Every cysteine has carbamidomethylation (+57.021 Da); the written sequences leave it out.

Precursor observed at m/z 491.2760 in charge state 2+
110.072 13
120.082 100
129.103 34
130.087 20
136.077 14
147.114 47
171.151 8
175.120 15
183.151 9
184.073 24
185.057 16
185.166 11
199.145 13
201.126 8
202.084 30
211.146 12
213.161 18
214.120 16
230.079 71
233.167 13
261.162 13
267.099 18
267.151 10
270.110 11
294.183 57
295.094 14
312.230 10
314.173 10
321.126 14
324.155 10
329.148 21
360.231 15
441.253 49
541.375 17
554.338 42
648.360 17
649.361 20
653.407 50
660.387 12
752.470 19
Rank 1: NDVVLFFK [99%]
PTMs: none
Mass error: +4.4 ppm
Measured neutral mass: 980.537 Da
Peaks accounted for: 120.082 -> F immonium, 230.079 -> b2, 294.183 -> y2, 653.407 -> y5, 441.253 -> y3, 147.114 -> y1, 554.338 -> y4, 129.103 -> y1-H2O, 202.084 -> a2, 329.148 -> b3, 130.087 -> y1-NH3, 752.470 -> y6, 213.161 -> int(VL), 360.231 -> int(VLF), 261.162 -> int(LF), 199.145 -> int(VV), 233.167 -> int(LF-CO), 185.166 -> int(VL-CO), 314.173 -> int(DVV), 312.230 -> int(VVL), 171.151 -> int(VV-CO)

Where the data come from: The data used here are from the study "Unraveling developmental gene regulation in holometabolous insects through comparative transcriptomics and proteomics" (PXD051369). Taxon: Bombyx mori. Conditions of this sample: material: whole animal; time: egg, freshly laid (white); stage: egg. Protease: trypsin. Run on Orbitrap Exploris 480, fragmented with HCD.